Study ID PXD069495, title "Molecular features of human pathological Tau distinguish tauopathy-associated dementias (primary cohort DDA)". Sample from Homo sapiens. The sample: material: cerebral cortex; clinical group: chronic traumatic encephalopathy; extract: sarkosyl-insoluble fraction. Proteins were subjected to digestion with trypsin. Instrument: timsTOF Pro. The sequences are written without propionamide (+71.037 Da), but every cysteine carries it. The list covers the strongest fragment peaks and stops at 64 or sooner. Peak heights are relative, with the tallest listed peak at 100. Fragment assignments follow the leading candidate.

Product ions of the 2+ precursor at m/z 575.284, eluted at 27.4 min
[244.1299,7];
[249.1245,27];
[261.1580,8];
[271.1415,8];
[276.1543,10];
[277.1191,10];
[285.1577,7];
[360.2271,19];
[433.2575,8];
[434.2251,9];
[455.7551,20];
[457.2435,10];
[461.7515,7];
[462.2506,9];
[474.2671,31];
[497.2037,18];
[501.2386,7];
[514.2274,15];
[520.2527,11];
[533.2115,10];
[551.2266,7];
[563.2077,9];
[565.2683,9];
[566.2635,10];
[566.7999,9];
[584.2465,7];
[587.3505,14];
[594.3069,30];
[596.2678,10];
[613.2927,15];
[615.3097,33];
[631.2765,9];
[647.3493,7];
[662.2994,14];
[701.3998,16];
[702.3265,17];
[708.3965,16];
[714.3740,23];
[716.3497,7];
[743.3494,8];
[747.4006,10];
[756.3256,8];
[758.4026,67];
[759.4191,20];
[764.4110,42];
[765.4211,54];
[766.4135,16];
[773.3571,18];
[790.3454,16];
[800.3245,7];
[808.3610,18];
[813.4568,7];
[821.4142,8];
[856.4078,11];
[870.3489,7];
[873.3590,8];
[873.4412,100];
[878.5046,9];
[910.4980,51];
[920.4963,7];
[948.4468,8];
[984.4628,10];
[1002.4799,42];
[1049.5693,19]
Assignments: 244.1299 -> y2-NH3+; 249.1245 -> a2+; 261.1580 -> y2+; 277.1191 -> b2+; 285.1577 -> internal-GNI; 360.2271 -> y3+; 457.2435 -> y4-NH3+; 474.2671 -> y4+; 563.2077 -> b5+; 587.3505 -> y5+; 701.3998 -> y6+; 758.4026 -> y7+; 790.3454 -> b7+; 856.4078 -> y8-NH3+; 873.4412 -> y8+; 984.4628 -> y9-H2O+; 1002.4799 -> y9+
Suggested sequence: FEDGNINVNK - firm
Monoisotopic mass: 1148.5462 Da; Explained intensity: 37%; Source protein: Dihydropyrimidinase-related protein 1 (CRMP1, Q14194); Protein's organism: Homo sapiens